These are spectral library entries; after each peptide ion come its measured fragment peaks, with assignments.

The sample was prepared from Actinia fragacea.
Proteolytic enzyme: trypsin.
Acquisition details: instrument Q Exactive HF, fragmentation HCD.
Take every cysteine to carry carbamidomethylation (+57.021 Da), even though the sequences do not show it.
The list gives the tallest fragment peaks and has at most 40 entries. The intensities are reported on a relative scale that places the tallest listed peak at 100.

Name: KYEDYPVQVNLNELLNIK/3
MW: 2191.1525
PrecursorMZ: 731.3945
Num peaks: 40
101.072 39 immonium Q
120.081 9
129.102 26 y1-H2O
130.087 8 y1-NH3
136.076 21 immonium Y
147.113 13 y1
197.129 8 int. PV
200.140 24 int. VQ-CO
214.119 10 int. VN
219.134 14
228.135 28 int. VQ
244.093 10 int. NE
260.197 10 y2
325.187 20 int. PVQ
357.177 24 int. LNE
374.240 27 y3
398.680 25 b6^2
470.261 12 int. LNEL
487.324 25 y4
490.230 10
530.282 17
536.235 14 b4
551.802 14
565.800 21
596.301 9
600.407 19 y5
681.284 8 b5-H2O
699.298 100 b5
729.450 15 y6
780.296 11
843.493 40 y7
895.419 55 b7
956.577 20 y8
1023.478 34 b8
1059.556 8
1070.620 36 y9
1129.591 10
1130.591 41
1169.688 15 y10
1243.674 18
How sure: 0.99

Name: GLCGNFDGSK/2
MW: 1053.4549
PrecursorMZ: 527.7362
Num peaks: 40
116.017 4
120.081 4 immonium F
127.051 4
129.103 10 y1-H2O
130.087 4 y1-NH3
131.119 2
133.043 63 immonium C(cam)
136.076 3
143.118 100 a2
147.113 10 y1
171.113 18 b2
172.072 3 int. GN
173.038 2
188.140 3
190.065 2 int. CG-CO
201.033 3
218.060 7 int. CG
234.145 6 y2
240.135 2
291.167 31 y3
331.144 5 b3
332.103 11 int. CGN
388.184 2 y4-H2O
406.194 17 y4
433.677 5 y8-H2O^2
434.171 8 y8-NH3^2
442.682 13 y8^2
479.171 3 int. CGNF
531.167 2
553.262 15 y5
577.173 2
594.198 6
650.279 4 y6-NH3
667.305 13 y6
706.317 3 y7-H2O
707.300 4 y7-NH3
724.326 52 y7
866.345 5 y8-H2O
867.333 7 y8-NH3
884.357 41 y8
How sure: 0.99

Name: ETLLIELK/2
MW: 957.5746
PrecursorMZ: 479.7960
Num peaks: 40
102.056 22 a1
104.053 16
120.081 29
129.103 42 y1-H2O
130.087 27 y1-NH3
136.076 20
140.071 30
143.118 62
147.113 56 y1
159.113 23
171.113 23
175.119 14
185.092 32
187.144 15 int. TL-CO
199.181 33 int. LL-CO
203.103 21 a2
213.087 30 b2-H2O
215.139 19 int. TL
227.176 33 int. LL
231.098 13 b2
240.134 19
243.134 34 int. IE
260.197 91 y2
280.165 15
308.161 21
326.171 27 b3-H2O
356.218 36 int. LIE
371.229 65 y3-H2O
375.235 26
389.240 48 y3
411.261 13
469.302 13 int. LLIE
490.262 27
494.297 14
502.324 100 y4
603.346 62
615.407 80 y5
702.414 17
728.492 32 y6
789.447 57
How sure: 0.99

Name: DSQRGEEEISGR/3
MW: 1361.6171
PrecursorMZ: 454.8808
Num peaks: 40
101.072 26 immonium Q
102.056 43 immonium E
110.072 19
116.071 13
120.081 31
129.103 100
130.050 19
130.087 23
136.076 31
147.113 34
161.092 14
171.077 13
175.072 28 a2
175.119 34 y1
185.165 38
189.088 15
201.124 35
203.103 19
210.016 23
216.098 15
229.119 15
232.141 17 y2
319.173 85 y3
432.257 58 y4
459.222 25
558.290 37
561.301 28 y5
571.781 15 y10-H2O^2
572.277 15 y10-NH3^2
580.787 22 y10^2
608.289 14
634.304 24
673.289 21 b6
681.360 22
690.343 12 y6
698.300 40
756.390 20
797.371 32
802.334 29 b7
931.374 31 b8
How sure: 0.99

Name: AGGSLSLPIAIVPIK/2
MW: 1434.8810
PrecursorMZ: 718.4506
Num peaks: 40
120.081 15
129.102 11 y1-H2O
130.086 11 y1-NH3
136.076 22
147.076 10
147.113 15 y1
159.092 13
169.134 12 int. VP-CO
183.149 20 int. LP-CO
186.088 11 b3
187.145 27
197.129 19 int. VP
201.124 15 int. SL
211.145 19 int. LP
215.139 24
229.119 17
254.150 10
255.109 22 b4-H2O
273.119 20 b4
282.181 19 int. PIA
300.156 12
340.198 10
342.141 9
357.250 74 y3
358.209 13 a5
368.194 18 b5-H2O
386.204 9 b5
395.266 38 int. LPIA
420.190 9
437.214 25
455.223 14 b6-H2O
456.319 23 y4
494.334 25 int. PIAIV
554.775 11
781.380 11
850.576 100 y8
921.940 13
963.663 20 y9
1050.691 40 y10
1108.540 23
How sure: 0.99